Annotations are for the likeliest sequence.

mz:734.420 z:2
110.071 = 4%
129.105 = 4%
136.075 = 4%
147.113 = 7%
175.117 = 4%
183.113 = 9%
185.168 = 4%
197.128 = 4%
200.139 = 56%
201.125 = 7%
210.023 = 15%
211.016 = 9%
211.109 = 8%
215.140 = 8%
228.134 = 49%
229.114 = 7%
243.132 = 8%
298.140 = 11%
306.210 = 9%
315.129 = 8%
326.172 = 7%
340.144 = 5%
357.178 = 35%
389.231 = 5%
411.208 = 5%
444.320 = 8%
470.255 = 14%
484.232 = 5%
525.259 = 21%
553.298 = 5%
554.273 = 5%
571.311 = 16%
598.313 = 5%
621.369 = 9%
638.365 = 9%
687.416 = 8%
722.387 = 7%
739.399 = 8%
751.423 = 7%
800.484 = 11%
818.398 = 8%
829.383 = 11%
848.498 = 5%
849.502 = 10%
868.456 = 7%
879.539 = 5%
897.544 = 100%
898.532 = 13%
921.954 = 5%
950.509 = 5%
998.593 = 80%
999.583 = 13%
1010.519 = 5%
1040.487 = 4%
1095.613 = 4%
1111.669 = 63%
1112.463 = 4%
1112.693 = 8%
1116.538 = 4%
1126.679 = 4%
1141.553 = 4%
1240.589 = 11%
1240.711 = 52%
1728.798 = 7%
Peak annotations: 147.113: y1, 197.128: IT-H2O internal, 200.139: a2, 211.109: b2-NH3, 215.140: IT internal, 228.134: b2, 243.132: LE internal, 315.129: NEA internal, 340.144: b3-NH3, 357.178: b3, 444.320: y4, 470.255: b4, 553.298: b5-H2O, 554.273: b5-NH3, 571.311: b5, 687.416: y6, 800.484: y7, 879.539: y8-H2O, 897.544: y8, 998.593: y9, 1111.669: y10, 1240.711: y11
Best hit: NLEITPLNEAILK (90%)
PTMs: none
Theoretical neutral mass: 1466.8344 Da
Explained intensity: 64%
Cleavages seen: 8 of 12
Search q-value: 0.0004
Precursor neutral mass: 1466.825 Da
Residues the ladder does not order: N1-L2, N8-E9, A10-L12

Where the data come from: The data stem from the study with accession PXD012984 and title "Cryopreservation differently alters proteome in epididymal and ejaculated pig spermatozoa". Origin (species): Sus scrofa domesticus. The study compares the proteome of fresh and frozen-thawed boar spermatozoa taken from the cauda epididymis and from the ejaculate of the same boars, which differ in how well they survive freezing. Four sperm sources (fresh and frozen-thawed, epididymal and ejaculated) were quantified by SWATH with three technical replicates each. The sample: material: spermatozoa. Digestion enzyme: trypsin. Acquisition instrument: TripleTOF 5600.